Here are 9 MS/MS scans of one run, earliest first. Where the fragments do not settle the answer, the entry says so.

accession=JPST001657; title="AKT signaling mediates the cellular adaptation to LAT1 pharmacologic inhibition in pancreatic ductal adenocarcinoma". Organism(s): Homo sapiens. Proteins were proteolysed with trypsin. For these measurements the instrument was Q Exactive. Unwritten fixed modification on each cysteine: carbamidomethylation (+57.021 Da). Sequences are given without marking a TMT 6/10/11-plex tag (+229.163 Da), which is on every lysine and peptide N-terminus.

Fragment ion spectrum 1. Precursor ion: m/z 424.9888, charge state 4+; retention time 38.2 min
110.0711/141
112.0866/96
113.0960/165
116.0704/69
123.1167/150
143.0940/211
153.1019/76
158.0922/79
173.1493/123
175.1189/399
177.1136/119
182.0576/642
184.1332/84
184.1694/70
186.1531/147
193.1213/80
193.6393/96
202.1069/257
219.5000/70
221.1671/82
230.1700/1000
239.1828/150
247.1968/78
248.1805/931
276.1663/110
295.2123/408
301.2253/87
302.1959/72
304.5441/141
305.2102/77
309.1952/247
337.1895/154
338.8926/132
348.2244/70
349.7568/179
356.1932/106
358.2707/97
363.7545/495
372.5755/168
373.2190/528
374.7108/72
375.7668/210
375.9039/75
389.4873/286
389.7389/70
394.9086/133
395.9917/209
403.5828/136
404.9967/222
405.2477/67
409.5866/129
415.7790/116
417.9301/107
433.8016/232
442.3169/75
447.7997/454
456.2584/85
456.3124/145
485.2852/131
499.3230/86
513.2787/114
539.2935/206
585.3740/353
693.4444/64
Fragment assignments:
- 230.17: whole tag
- 373.22: y3
- 363.75: b2-NH3 2+
- 447.80: b4-NH3 2+
- 175.12: y1
- 456.31: b4 2+
- 304.54: b4 3+
- 276.17: y2
- 356.19: y3-NH3
- 112.09: imm R-NH3
- 193.64: b1 2+
- 456.26: y4-H3PO4
- 158.09: y1-NH3
- 348.22: b5 3+
Best match: RKPAMTT(ph)PTR
Confidence: 0.85
Runners-up: RKPAMT(ph)TPTR [0.10]
Same sequence; the site is what is uncertain.

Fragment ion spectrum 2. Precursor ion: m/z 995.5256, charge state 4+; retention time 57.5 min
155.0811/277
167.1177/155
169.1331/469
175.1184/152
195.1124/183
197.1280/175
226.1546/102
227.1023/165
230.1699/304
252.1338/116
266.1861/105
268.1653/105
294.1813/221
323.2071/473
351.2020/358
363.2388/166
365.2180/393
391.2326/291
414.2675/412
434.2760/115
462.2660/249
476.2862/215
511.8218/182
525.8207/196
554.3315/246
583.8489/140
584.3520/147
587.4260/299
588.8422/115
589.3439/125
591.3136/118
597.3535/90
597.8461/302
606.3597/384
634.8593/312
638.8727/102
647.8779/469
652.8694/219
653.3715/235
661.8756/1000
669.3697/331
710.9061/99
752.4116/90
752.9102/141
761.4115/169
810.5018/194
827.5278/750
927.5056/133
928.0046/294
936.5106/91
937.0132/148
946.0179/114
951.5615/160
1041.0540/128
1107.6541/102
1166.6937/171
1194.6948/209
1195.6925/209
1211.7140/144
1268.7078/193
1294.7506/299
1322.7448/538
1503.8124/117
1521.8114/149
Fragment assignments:
- 661.88: b9 2+
- 827.53: y5
- 1322.74: b9
- 169.13: int(PV-CO)
- 414.27: y5 2+
- 365.22: int(PPVA)
- 351.20: int(PGPV)
- 669.37: y10-H3PO4 2+
- 634.86: y9 2+
- 230.17: whole tag
- 597.85: b8 2+
- 1294.75: a9
- 587.43: b1
- 391.23: int(PPPV)
- 155.08: int(PG)
- 554.33: b7 2+
- 653.37: b9-H2O 2+ 13C
- 294.18: int(PPV)
- 652.87: b9-H2O 2+
- 476.29: b5 2+
- 1194.69: b8
- 1195.69: b8 13C
- 525.82: b6 2+
- 810.50: y5-NH3
- 1268.71: y9
- 195.11: int(PP)
- 197.13: int(PV)
- 1166.69: a8
- 761.41: y12-H3PO4 2+
- 227.10: int(PE)
- 951.56: b5
- 167.12: int(PP-CO)
- 175.12: y1
- 1521.81: y12-H3PO4
- 937.01: y16-H3PO4 2+ 13C
- 589.34: b8-H2O 2+ 13C
- 591.31: int(PPVAPE)
- 252.13: int(PGP)
- 588.84: b8-H2O 2+
- 268.17: int(PVA)
- 1107.65: b7
- 936.51: y16-H3PO4 2+
Best match: KYGGSVGSQPPPVAPEPGPVPSS(ph)PSQEPPTKR
Confidence: 0.85
Runners-up: none of these [0.15]

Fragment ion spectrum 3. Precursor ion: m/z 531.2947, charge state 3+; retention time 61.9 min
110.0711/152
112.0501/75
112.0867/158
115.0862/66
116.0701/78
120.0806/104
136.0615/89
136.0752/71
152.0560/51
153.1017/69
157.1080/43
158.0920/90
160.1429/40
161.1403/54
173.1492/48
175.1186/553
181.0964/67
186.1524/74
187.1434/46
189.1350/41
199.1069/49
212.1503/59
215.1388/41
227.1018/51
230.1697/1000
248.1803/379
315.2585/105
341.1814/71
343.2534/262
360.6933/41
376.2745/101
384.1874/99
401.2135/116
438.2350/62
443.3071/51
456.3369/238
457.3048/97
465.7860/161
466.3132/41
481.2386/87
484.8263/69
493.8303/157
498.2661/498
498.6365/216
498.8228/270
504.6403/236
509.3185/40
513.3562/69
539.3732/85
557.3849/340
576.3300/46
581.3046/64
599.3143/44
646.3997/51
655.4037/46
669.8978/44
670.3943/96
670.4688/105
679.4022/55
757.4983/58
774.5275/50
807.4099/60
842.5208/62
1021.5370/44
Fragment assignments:
- 230.17: whole tag
- 175.12: y1
- 498.27: y4
- 557.38: b3
- 498.82: b7-H3PO4 2+
- 343.25: b1
- 456.34: b2
- 498.64: precursor-H3PO4 3+
- 112.09: imm R-NH3
- 401.21: y3
- 670.47: b4
- 315.26: a1
- 384.19: y3-NH3
- 457.30: b6 2+
- 158.09: y1-NH3
- 481.24: y4-NH3
- 539.37: b3-H2O
- 581.30: y5-H3PO4
- 757.50: b5
- 227.10: int(PE)
- 199.11: int(PE-CO)
- 187.14: int(LT-CO)
- 576.33: y10-H3PO4 2+
- 157.11: y1-H2O
- 215.14: int(LT)
Best match: LLTLSRT(ph)PPER
Confidence: 0.95
Runners-up: none

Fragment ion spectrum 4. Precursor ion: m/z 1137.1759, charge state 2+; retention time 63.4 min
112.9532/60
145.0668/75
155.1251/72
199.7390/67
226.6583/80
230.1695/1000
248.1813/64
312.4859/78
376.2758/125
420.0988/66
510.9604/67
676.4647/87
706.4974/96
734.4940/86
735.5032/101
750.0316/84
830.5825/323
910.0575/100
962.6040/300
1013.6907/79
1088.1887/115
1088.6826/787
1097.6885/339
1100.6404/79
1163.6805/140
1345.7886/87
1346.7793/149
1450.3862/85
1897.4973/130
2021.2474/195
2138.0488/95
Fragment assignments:
- 230.17: whole tag
- 830.58: y3
- 962.60: b4
- 1163.68: b6
- 376.28: y1
- 1088.19: precursor-H3PO4 2+
- 706.50: a2
- 1345.79: b8-H3PO4
- 734.49: b2
Best match: FKIDSNIS(ph)PKK
Confidence: 0.95
Runners-up: none

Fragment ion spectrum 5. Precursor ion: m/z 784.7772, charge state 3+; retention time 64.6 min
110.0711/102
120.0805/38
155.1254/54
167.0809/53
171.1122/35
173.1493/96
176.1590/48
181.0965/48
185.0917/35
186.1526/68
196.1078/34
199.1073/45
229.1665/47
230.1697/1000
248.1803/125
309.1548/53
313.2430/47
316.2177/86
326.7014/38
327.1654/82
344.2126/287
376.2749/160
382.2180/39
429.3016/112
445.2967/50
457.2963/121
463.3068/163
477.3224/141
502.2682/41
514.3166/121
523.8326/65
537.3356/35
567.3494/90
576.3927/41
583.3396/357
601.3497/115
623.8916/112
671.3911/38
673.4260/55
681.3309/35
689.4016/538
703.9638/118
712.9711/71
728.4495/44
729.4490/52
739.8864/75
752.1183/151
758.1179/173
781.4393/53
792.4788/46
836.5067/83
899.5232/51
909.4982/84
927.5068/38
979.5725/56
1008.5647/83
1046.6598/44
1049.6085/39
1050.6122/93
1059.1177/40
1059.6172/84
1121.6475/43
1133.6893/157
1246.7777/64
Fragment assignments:
- 230.17: whole tag
- 689.40: y4
- 583.34: b4-H3PO4
- 344.21: b1
- 463.31: y2
- 376.27: y1
- 1133.69: y6
- 752.12: precursor-H3PO4 3+
- 514.32: b3
- 457.30: b2
- 429.30: a2
- 623.89: y7 2+
- 567.35: y6 2+
- 316.22: a1
- 909.50: b7-H3PO4
- 836.51: y11 2+
- 1008.56: b8-H3PO4
- 327.17: int(PTQ)
- 523.83: y5 2+
- 1246.78: y7
- 673.43: y8 2+
- 309.15: int(PTQ-H2O)
- 781.44: b6-H3PO4
- 899.52: y13-H3PO4 2+
- 445.30: y2-H2O
- 181.10: int(PT-H2O)
- 199.11: int(PT)
- 728.45: y9-H2O 2+
- 1046.66: y5
- 1121.65: b9-H3PO4
- 671.39: y4-H2O
- 171.11: int(LG)
Best match: NLGS(ph)PTQVISKPESK
Confidence: 0.85
Runners-up: NLGSPT(ph)QVISKPESK [0.15]
Same sequence; the site is what is uncertain.

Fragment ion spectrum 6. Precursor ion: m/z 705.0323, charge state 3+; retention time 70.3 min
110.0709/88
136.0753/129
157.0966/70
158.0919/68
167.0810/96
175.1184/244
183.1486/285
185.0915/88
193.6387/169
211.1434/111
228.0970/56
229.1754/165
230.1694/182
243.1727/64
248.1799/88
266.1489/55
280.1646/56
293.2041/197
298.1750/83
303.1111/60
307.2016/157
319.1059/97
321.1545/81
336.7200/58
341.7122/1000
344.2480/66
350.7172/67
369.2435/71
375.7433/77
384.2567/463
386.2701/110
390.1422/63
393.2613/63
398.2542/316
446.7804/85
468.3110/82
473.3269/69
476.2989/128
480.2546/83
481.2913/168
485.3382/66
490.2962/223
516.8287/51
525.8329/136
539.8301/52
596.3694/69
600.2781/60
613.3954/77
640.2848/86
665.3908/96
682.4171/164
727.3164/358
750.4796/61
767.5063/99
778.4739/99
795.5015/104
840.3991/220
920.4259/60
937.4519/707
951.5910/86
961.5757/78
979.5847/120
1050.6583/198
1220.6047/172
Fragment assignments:
- 341.71: b4-H3PO4 2+
- 937.45: y8
- 727.32: y6
- 398.25: b5-H3PO4 2+
- 183.15: int(LP-CO)
- 175.12: y1
- 490.30: b7-H3PO4 2+
- 840.40: y7
- 230.17: whole tag
- 1220.60: y11
- 193.64: b1 2+
- 682.42: b4-H3PO4
- 307.20: b3 2+
- 136.08: imm Y
- 979.58: b7-H3PO4
- 211.14: int(LP)
- 386.27: b1
- 795.50: b5-H3PO4
- 319.11: int(SCA)
- 167.08: int(PS-H2O)
- 185.09: int(PS)
- 640.28: y5
- 446.78: b6-H3PO4 2+
- 298.18: int(LPS)
- 480.25: y4
- 468.31: b2-NH3
- 321.15: y2-NH3
- 613.40: b3
- 157.10: int(PS-CO)
- 596.37: b3-NH3
- 158.09: y1-NH3
- 485.34: b2
- 243.17: b2 2+
- 390.14: int(SCAA)
- 600.28: int(PLSCAA)
- 920.43: y8-NH3
- 303.11: int(CAA)
- 280.16: int(LPS-H2O)
- 539.83: b8-H3PO4 2+
Best match: RVQS(ph)LPSVPLSCAAYR
Confidence: 0.99
Runners-up: none

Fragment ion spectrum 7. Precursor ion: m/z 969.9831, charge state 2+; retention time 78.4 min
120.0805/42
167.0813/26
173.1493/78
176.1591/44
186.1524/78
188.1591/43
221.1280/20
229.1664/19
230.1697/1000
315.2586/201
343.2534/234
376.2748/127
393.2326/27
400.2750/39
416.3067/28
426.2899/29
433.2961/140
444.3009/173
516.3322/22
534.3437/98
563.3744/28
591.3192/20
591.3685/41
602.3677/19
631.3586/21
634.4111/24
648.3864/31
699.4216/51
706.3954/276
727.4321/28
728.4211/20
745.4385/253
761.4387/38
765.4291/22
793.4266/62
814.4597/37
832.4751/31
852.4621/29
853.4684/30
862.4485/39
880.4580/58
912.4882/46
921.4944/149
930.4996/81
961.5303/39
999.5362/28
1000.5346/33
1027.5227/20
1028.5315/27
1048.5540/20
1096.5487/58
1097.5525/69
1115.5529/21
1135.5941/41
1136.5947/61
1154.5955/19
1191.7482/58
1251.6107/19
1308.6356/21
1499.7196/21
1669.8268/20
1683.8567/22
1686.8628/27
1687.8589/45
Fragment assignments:
- 230.17: whole tag
- 706.40: b4
- 745.44: y5
- 343.25: b1
- 315.26: a1
- 444.30: b2
- 433.30: y2
- 376.27: y1
- 534.34: y3
- 1097.55: b8-H3PO4 13C
- 793.43: b5
- 1096.55: b8-H3PO4
- 880.46: b6
- 120.08: imm F
- 1135.59: y9-H3PO4
- 591.37: b3
- 961.53: y7-H3PO4
- 862.45: b6-H2O
- 814.46: y6-H3PO4
- 1000.53: a7 13C
- 648.39: y4
- 853.47: a6 13C
- 426.29: b2-H2O
- 852.46: a6
- 416.31: a2
- 999.54: a7
- 727.43: y5-H2O
- 563.37: a3
- 765.43: a5
- 516.33: y3-H2O
- 631.36: y4-NH3
- 1027.52: b7
- 1048.55: y8-H3PO4
Best match: LTFDSSFS(ph)PNTGK
Confidence: 0.99
Runners-up: none

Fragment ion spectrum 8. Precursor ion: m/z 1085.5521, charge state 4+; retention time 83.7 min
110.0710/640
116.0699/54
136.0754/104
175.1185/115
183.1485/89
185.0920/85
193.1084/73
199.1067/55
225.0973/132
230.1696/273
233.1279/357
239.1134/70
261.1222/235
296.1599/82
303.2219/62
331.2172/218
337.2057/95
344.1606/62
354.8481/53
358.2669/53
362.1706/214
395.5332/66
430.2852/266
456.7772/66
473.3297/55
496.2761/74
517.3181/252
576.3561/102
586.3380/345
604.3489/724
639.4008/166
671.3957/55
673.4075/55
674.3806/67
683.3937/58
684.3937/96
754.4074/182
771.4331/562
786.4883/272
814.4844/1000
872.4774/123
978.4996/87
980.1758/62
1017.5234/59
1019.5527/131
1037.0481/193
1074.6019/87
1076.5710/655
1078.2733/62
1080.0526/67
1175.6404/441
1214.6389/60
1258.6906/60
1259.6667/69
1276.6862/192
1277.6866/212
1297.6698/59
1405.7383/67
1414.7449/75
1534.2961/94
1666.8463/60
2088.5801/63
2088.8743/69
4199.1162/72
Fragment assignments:
- 814.48: b6
- 604.35: b4
- 1076.57: y10
- 110.07: imm H
- 771.43: y7
- 1175.64: y11
- 233.13: int(PY-CO)
- 586.34: b4-H2O
- 230.17: whole tag
- 786.49: a6
- 430.29: b2
- 517.32: b3
- 261.12: int(PY)
- 331.22: b1
- 1277.69: y12 13C
- 1276.69: y12
- 754.41: y7-NH3
- 225.10: int(SH)
- 1019.55: y9
- 872.48: y8
- 175.12: y1
- 136.08: imm Y
- 576.36: a4
- 1074.60: b8
- 185.09: int(SP)
- 296.16: int(TPP)
- 1414.74: b26-H3PO4 2+
- 496.28: int(PPTSL)
- 239.11: int(HT)
- 674.38: y6
- 303.22: a1
- 683.39: b5-H2O
- 199.11: int(TP)
Best match: TVSSPIPYT(ph)PSPSSSRPISPGLSYASHTVGFTPPTSLTR
Confidence: 0.30
Runners-up: TVSSPIPYTPS(ph)PSSSRPISPGLSYASHTVGFTPPTSLTR [0.20]; TVSSPIPYTPSPSSSRPIS(ph)PGLSYASHTVGFTPPTSLTR [0.15]; none of these [0.35]
Same sequence; the site is what is uncertain.

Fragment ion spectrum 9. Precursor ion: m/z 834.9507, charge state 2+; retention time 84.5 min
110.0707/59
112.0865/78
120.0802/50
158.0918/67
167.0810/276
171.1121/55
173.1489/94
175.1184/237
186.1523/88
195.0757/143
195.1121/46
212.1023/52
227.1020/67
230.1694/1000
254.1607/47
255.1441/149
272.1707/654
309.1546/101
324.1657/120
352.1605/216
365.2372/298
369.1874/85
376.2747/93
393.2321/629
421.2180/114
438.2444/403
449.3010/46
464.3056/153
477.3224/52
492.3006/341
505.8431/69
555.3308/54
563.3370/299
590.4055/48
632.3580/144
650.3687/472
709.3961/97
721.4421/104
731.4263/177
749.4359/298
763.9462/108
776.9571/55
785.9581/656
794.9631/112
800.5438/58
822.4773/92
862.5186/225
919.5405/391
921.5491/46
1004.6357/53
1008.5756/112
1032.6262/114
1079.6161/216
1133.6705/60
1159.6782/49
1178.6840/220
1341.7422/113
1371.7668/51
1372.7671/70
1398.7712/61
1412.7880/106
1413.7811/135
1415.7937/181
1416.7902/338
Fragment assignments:
- 230.17: whole tag
- 785.96: precursor-H3PO4 2+
- 272.17: y2
- 393.23: b1
- 650.37: b4
- 438.24: y4-H3PO4
- 919.54: b7
- 492.30: b2
- 563.34: b3
- 749.44: b5
- 365.24: a1
- 175.12: y1
- 862.52: b6
- 1178.68: y12-H3PO4
- 1079.62: y11-H3PO4
- 731.43: b5-H2O
- 464.31: a2
- 255.14: y2-NH3
- 632.36: b4-H2O
- 1032.63: b8
- 1008.58: y10-H3PO4
- 721.44: a5
- 709.40: y7-H3PO4
- 822.48: y8-H3PO4
- 112.09: imm R-NH3
- 158.09: y1-NH3
- 1133.67: b9
- 171.11: int(VA)
- 1004.64: a8
- 254.16: y2-H2O
- 921.55: y9-H3PO4
Best match: YVASVLGLTPS(ph)PR
Confidence: 0.99
Runners-up: none